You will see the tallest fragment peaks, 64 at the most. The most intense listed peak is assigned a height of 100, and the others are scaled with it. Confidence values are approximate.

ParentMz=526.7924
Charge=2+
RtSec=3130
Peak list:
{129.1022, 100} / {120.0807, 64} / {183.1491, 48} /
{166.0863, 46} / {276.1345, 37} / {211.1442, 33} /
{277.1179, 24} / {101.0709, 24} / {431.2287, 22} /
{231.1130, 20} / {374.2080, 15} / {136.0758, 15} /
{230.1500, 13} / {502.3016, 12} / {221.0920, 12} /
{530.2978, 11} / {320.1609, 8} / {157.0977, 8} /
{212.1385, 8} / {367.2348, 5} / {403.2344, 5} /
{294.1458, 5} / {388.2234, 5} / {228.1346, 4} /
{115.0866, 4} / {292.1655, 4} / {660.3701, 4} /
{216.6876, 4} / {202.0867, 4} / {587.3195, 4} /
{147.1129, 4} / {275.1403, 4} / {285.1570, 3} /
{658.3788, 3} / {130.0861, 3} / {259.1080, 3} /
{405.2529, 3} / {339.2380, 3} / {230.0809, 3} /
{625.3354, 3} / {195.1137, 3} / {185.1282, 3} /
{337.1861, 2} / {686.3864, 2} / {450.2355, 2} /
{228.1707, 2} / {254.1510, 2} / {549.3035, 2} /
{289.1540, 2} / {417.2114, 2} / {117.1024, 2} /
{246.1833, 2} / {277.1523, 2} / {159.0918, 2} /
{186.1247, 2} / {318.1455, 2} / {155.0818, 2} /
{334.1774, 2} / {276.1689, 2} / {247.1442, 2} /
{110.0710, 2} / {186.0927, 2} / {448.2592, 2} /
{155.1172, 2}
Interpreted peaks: 166.0863: y1, 294.1458: y2, 450.2355: y4, 230.1500: b2, 660.3701: b6, 276.1345: y2-H2O, 277.1179: y2-NH3, 212.1385: b2-H2O, 285.1570: int GVQ, 320.1609: int YGV, 334.1774: int IYG, 339.2380: int KPI, 374.2080: int PIY, 431.2287: int PIYG, 502.3016: int KPIY, 530.2978: int PIYGV, 101.0709: imm. Q, 120.0807: imm. F, 136.0758: imm. Y
Possible sequences:
1. TKPIYGVQF: 98%
Modified residues: none | Chemical formula: C51H77N11O13 | Monoisotopic mass: 1051.5702 Da | Cleavages seen: 5 of 8 | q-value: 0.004 | Termini: one end was not made by the enzyme | Residues whose order the peaks leave open: T1-K2, P3-Y5

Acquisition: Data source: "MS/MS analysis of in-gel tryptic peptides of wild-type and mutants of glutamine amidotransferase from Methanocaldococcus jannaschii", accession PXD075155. Sample origin: Methanocaldococcus jannaschii. Purified protein run on 12% SDS-PAGE, band cut out, reduced with DTT, in-gel trypsin digestion, C18 desalting; nanoLC (PepMap C18, 25 cm) Q Exactive HF, positive mode, data-dependent top-15 HCD MS/MS. Sample details: material: purified recombinant glutamine amidotransferase, in-gel tryptic peptides; genotype: D110N substitution. The sample was digested using trypsin. Analysis was carried out on Q Exactive HF.